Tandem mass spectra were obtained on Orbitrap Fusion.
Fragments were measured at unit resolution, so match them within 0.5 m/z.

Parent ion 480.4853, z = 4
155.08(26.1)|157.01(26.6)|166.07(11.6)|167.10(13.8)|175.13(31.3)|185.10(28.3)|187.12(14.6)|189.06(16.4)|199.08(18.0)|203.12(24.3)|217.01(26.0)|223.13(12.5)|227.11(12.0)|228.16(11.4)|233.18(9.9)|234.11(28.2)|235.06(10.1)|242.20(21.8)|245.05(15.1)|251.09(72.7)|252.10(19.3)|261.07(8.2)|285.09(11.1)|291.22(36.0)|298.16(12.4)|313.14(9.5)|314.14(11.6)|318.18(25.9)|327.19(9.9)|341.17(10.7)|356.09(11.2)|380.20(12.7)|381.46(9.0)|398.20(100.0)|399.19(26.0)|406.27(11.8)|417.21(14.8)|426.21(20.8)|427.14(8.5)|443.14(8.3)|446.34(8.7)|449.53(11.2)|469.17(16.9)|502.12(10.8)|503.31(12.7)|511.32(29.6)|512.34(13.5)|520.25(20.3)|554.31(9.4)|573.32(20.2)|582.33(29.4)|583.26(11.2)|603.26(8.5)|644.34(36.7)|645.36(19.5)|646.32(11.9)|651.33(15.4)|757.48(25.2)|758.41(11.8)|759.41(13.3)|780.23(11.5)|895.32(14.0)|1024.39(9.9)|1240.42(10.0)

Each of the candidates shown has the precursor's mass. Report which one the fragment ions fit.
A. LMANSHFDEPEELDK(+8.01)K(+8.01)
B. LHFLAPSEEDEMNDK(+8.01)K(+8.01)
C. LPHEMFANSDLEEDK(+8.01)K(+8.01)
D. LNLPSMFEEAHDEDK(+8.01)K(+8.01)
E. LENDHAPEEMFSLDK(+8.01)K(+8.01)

The answer is B, LHFLAPSEEDEMNDK(+8.01)K(+8.01). Matches among the b and y ions: 8 for A, 17 for B, 8 for C, 7 for D and 9 for E.

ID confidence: almost certain
Peak labels: 155.08 y1, 223.13 a2, 251.09 b2, 291.22 y2, 380.20 b3-H2O, 398.20 b3, 399.19 b3+i, 406.27 y3, 503.31 y4-NH3, 511.32 b4, 512.34 b4+i, 520.25 y4, 554.31 a5, 582.33 b5, 583.26 b5+i, 651.33 y5, 757.48 b13²⁺, 780.23 y6, 895.32 y7, 1024.39 y8 or b9, 1240.42 y10